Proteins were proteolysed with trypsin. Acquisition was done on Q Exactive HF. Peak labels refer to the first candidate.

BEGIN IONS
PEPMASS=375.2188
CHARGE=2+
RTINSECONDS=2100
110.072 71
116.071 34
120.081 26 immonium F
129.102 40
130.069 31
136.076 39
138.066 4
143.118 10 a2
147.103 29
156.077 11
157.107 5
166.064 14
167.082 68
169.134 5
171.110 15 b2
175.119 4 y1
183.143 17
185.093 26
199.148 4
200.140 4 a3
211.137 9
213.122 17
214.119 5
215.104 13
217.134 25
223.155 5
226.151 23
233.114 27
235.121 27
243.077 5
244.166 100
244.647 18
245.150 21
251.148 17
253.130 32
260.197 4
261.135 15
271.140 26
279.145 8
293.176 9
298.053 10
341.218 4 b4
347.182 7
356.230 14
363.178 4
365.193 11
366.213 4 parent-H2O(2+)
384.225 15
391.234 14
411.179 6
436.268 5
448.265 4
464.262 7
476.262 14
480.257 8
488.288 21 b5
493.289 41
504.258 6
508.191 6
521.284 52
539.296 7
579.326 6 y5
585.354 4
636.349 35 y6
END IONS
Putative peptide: LGGIFSR (good)
Modifications: none; Formula: C34H56N10O9; Calculated monoisotopic mass: 748.4232 Da; Precursor mass error: -0.2 ppm; Cleavages seen: 5 of 6; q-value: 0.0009; Measured neutral mass: 748.423 Da